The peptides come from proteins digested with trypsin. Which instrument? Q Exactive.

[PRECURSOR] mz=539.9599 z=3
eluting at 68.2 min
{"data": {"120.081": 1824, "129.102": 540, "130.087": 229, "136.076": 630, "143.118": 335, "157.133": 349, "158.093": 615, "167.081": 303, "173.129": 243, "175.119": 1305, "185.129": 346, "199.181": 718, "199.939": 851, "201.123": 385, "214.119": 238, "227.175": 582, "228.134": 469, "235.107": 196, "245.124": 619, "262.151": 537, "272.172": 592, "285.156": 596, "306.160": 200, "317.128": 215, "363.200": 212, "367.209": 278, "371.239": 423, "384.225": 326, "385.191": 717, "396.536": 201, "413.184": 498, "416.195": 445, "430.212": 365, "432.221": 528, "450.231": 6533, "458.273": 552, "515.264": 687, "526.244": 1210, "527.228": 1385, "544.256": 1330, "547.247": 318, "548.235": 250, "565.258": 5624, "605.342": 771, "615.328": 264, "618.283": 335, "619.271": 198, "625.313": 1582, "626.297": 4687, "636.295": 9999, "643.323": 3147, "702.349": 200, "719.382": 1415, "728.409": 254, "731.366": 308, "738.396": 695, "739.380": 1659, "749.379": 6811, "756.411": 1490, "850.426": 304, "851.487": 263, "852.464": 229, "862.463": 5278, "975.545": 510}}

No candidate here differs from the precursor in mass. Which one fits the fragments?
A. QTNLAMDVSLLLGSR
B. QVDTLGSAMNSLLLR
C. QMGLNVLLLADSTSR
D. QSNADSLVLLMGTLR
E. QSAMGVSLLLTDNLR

C = QMGLNVLLLADSTSR.

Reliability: 0.99
Fragment assignments: int LA-CO 157.133, y1-NH3 158.093, y1 175.119, int LA 185.129, int LL-CO 199.181, int NV 214.119, int LL 227.175, int LN 228.134, y2-NH3 245.124, y2 262.151, int GLN 285.156, b3 317.128, y3 363.200, int GLNV 384.225, b4-NH3 413.184, int MGLN 416.195, b4 430.212, y4-H2O 432.221, y4 450.231, b5-H2O 526.244, b5-NH3 527.228, b5 544.256, y5-H2O 547.247, y5-NH3 548.235, y5 565.258, a6 615.328, y6-H2O 618.283, y6-NH3 619.271, b6-H2O 625.313, b6-NH3 626.297, y6 636.295, b6 643.323, a7 728.409, y7-H2O 731.366, b7-H2O 738.396, b7-NH3 739.380, y7 749.379, b7 756.411, b8-H2O 851.487, b8-NH3 852.464, y8 862.463, y9 975.545